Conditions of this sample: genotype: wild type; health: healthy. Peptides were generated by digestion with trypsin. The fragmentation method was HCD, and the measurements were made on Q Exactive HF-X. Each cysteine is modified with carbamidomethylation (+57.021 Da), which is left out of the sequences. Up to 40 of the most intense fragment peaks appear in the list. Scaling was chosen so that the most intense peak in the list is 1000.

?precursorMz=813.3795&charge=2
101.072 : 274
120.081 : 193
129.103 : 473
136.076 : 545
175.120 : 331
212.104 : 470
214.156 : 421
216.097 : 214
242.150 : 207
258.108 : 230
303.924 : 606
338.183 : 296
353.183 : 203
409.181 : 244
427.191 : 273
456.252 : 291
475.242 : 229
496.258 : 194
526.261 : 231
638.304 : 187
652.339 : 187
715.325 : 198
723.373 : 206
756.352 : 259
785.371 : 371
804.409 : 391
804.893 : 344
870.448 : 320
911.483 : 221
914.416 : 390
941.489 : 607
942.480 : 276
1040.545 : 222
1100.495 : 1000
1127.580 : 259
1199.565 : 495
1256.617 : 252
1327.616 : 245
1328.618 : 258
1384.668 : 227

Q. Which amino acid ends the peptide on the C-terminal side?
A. R, arginine.

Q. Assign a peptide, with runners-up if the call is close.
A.
  NPSQVWEFYHYR	99%

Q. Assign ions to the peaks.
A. 175.120 [y(1)] | 338.183 [y(2)] | 475.242 [y(3)] | 638.304 [y(4)] | 785.371 [y(5)] | 914.416 [y(6)] | 1100.495 [y(7)] | 1199.565 [y(8)] | 1327.616 [y(9)] | 756.352 [y(11)²⁺] | 212.104 [b(2)] | 427.191 [b(4)] | 526.261 [b(5)] | 409.181 [b(4)-H2O] | 216.097 [int(SQ)] | 101.072 [Imm-Q] | 120.081 [Imm-F] | 136.076 [Imm-Y] | 1328.618 [y(9) 13C]

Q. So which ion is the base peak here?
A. The peak at m/z 1100.495 belongs to y(7), i.e. the last 7 residues (WEFYHYR), charge 1+.

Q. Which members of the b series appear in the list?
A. b2, b4 and b5.